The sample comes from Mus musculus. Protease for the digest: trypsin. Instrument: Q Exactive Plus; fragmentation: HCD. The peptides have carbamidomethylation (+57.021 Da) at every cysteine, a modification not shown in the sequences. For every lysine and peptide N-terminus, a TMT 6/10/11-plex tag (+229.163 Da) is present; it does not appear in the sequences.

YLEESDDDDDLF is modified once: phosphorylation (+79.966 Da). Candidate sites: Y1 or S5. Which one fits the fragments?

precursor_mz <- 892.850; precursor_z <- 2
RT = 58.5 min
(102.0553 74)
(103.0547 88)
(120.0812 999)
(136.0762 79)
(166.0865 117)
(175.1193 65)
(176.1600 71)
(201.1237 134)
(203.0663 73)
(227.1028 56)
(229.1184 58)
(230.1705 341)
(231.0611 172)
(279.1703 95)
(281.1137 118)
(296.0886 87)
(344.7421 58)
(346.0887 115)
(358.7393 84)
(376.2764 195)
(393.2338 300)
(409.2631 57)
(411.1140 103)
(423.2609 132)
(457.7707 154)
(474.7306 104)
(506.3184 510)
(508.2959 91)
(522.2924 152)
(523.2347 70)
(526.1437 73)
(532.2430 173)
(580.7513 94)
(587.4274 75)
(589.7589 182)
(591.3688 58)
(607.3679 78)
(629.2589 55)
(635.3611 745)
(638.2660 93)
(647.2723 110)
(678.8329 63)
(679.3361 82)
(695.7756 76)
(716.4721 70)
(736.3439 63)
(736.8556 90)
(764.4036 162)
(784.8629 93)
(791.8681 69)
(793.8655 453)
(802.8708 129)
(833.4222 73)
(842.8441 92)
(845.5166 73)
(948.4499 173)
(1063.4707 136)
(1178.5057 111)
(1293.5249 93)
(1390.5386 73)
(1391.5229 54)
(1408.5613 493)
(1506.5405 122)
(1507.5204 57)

Take b1 at 393.2338, b2 at 506.3184 and b3 at 635.3611: this evidence fits S5 and not Y1. The modification lies on S5, hence YLEES(ph)DDDDDLF.

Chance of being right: 99%
Fragment matches:
| m/z | ion |
|---|---|
| 166.0865 | y1 |
| 279.1703 | y2 |
| 393.2338 | b1 |
| 506.3184 | b2 |
| 635.3611 | b3 |
| 764.4036 | b4 |
| 1391.5229 | b9 |
| 1506.5405 | b10 |
| 833.4222 | b5-H3PO4 |
| 948.4499 | b6-H3PO4 |
| 1063.4707 | b7-H3PO4 |
| 1178.5057 | b8-H3PO4 |
| 1293.5249 | b9-H3PO4 |
| 1408.5613 | b10-H3PO4 |
| 607.3679 | a3 |
| 201.1237 | int DL-CO |
| 203.0663 | int DD-CO |
| 229.1184 | int DL |
| 231.0611 | int DD |
| 346.0887 | int DDD |
| 102.0553 | immonium E |
| 120.0812 | immonium F |
| 136.0762 | immonium Y |
| 230.1705 | whole tag |